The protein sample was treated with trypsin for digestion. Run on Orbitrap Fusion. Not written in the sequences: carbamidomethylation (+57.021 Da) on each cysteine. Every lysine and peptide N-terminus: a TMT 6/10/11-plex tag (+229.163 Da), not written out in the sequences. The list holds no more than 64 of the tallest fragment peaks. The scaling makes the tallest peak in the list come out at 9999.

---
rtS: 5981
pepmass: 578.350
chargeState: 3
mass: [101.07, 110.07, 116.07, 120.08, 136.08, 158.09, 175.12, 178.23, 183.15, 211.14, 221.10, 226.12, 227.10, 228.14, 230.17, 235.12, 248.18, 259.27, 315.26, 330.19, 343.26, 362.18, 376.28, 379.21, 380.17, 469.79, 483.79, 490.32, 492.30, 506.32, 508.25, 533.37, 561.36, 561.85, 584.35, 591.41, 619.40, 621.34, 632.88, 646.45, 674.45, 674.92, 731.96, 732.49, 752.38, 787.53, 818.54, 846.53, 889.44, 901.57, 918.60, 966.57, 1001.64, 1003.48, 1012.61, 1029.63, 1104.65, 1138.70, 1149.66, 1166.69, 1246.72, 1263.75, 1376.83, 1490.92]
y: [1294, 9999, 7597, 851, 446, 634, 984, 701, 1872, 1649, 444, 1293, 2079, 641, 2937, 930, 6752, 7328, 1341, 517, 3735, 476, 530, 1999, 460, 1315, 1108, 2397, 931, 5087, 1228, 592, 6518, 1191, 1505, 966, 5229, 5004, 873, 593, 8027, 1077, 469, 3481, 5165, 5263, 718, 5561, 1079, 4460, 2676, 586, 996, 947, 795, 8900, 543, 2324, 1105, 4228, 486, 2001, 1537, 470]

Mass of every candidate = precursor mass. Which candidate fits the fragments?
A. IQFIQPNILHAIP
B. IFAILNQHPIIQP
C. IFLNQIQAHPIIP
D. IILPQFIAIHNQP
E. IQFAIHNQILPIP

The peptide is IFAILNQHPIIQP (B). The counts of b and y ions that match are 2 for A, 11 for B, 3 for C, 2 for D and 2 for E.

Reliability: 0.99
Peak labels:
| m/z | ion |
|---|---|
| 110.07 | immonium H |
| 116.07 | y1 |
| 120.08 | immonium F |
| 183.15 | int. PI-CO |
| 211.14 | int. PI |
| 226.12 | y2-H2O |
| 227.10 | y2-NH3 |
| 228.14 | int. LN |
| 230.17 | whole tag |
| 235.12 | int. HP |
| 315.26 | a1 |
| 343.26 | b1 |
| 380.17 | int. NQH |
| 490.32 | b2 |
| 533.37 | a3 |
| 561.36 | b3 |
| 646.45 | a4 |
| 674.45 | b4 |
| 787.53 | b5 |
| 901.57 | b6 |
| 1001.64 | a7 |
| 1012.61 | b7-NH3 |
| 1029.63 | b7 |
| 1138.70 | a8 |
| 1149.66 | b8-NH3 |
| 1166.69 | b8 |
| 1246.72 | b9-NH3 |
| 1263.75 | b9 |
| 1376.83 | b10 |
Apparently also in the isolation window: LYILNHMLEGFR [z=3] - y1 175.12, y3 379.21, b2 506.32, y4 508.25, b3 619.40, y5 621.34, b4 732.49, y6 752.38, b5 846.53, y7 889.44, y8 1003.48